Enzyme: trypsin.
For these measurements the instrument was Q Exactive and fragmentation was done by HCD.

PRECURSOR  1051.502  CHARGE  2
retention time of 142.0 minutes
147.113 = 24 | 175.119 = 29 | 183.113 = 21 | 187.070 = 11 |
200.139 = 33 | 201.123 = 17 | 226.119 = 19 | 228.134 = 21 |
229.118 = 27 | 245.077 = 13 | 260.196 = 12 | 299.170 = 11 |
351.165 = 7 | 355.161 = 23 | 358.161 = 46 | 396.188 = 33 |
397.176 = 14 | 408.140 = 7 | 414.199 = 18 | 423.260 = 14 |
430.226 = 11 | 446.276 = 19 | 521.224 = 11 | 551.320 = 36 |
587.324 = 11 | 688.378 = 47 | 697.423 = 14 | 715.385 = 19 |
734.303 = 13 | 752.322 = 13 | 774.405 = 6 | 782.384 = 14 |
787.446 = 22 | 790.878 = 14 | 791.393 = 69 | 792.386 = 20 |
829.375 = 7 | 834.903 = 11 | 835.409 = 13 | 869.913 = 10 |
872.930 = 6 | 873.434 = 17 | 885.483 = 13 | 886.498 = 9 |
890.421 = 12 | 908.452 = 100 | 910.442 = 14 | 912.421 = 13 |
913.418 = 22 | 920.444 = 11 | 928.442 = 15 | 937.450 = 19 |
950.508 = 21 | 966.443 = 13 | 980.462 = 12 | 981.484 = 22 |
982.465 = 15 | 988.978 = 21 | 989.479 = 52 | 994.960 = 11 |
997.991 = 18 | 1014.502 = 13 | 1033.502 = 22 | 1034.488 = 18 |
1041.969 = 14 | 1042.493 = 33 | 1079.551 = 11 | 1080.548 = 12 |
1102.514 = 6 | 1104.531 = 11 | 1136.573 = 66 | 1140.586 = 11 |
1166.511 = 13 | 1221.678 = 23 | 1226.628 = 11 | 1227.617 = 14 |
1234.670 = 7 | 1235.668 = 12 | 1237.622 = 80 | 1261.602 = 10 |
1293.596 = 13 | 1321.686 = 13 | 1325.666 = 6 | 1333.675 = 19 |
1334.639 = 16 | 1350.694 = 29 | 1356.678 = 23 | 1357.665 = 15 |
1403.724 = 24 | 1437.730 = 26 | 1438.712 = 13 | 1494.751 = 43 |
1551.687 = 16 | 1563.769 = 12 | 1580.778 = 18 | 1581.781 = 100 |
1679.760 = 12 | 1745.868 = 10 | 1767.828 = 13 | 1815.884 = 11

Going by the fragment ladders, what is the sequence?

Precursor (2+) at m/z 1051.502: neutral mass 2100.989 Da.

Take water plus a proton (19.018) as the start and read the y series from the C-terminus:
y1 147.113: +128.095 = K
y2 260.196: +113.083 = L/I
y3 423.260: +163.064 = Y
y 551.320: +128.060 = possibly Q, or A + G (order not shown)
y 688.378: +137.058 = H
y 787.446: +99.068 = V
y 950.508: +163.062 = Y
y 1079.551: +129.043 = E
y 1136.573: +57.022 = G
y 1237.622: +101.049 = T
y 1350.694: +113.072 = L/I
y 1437.730: +87.036 = S
y 1494.751: +57.021 = G
y 1581.781: +87.030 = S
Difference between MH+ and the last y ion: 520.22 = residues not identified by this step

b series, read from the N-terminus, starting from a proton (1.007):
b2 229.118: +228.111 = possibly D + L/I, or E + V, or M + P (order not shown)
b3 358.161: +129.043 = E
b4 521.224: +163.063 = Y
b 966.443: +445.219 = residues not identified by this step
b 1551.687: +585.244 = residues not identified by this step
b 1679.760: +128.073 = possibly Q, or A + G (order not shown)
Delta (MH+ - H2O - last b): 404.23 = residues not identified by this step

Combined: [228.111]EYSGSLTGEYVH[128.073]YLK. These steps give only the mass of each gap. L = Leu or Ile.

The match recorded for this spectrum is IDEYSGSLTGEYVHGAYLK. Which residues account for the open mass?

228.111: ID, 228.111 by calculation
128.073: GA, 128.059 by calculation
Calculated mass 2101.000 Da; observed 2100.989 Da.

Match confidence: secure
Interpreted peaks:
1581.781 y15
1237.622 y11
791.393 y15^2
1136.573 y10
688.378 y6
358.161 b3
1494.751 y14
551.320 y5
1042.493 precursor-18^2
1350.694 y12
229.118 b2
1437.730 y13
147.113 y1
787.446 y7
950.508 y8
1333.675 y12-17
937.450 y17^2
201.123 a2
1551.687 b14
928.442 y17-18^2
782.384 y15-18^2
423.260 y3
245.077 internal DE
734.303 b7-18
966.443 b9
1080.548 y9 isotope
1679.760 b16
260.196 y2
1563.769 y15-18
521.224 b4
187.070 internal GE
1079.551 y9
994.960 y18^2
408.140 internal DEY
872.930 y16^2